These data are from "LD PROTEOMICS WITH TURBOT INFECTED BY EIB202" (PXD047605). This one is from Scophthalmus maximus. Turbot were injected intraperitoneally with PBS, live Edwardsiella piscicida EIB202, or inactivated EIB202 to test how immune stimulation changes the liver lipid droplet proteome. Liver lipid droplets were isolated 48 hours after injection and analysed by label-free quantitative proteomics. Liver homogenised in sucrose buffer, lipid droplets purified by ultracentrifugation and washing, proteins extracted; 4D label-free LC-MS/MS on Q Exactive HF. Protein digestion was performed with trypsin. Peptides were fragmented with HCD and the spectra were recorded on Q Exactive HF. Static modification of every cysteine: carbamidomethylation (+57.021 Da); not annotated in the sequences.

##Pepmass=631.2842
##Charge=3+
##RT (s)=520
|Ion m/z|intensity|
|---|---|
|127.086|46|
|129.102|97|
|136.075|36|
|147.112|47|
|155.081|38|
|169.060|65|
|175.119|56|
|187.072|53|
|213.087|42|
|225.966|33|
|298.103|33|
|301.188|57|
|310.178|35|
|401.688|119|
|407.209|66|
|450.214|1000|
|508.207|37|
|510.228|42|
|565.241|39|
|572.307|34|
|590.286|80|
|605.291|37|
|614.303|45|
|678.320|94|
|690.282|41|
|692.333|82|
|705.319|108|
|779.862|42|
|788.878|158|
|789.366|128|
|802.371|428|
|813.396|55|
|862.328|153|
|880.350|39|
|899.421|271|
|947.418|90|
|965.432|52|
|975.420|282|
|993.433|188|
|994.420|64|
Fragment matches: y1 +R at 175.119; y5 at 590.286; y6 +D at 705.319; y7 +P at 802.371; y7++ at 401.688; y8 +P at 899.421; y8++ at 450.214; y15++ at 788.878; b2 +EG at 187.072; b9 at 880.350; b10 +L at 993.433; y15-H2O++ at 779.862; b2-H2O at 169.060; b3-H2O at 298.103; b7-H2O at 690.282; b9-H2O at 862.328; b10-H2O at 975.420; a10 at 965.432; internal PD at 213.087; internal PASHN(deam)G at 565.241
Leading candidate: EGEPASHN(deam)GLPPDQESAR [0.85]
Modified residues: deamidation on N8
Share of listed intensity explained: 74%
Measured neutral mass: 1890.831 Da
Order taken from the database: E1-G2, P4-G9, Q14-A17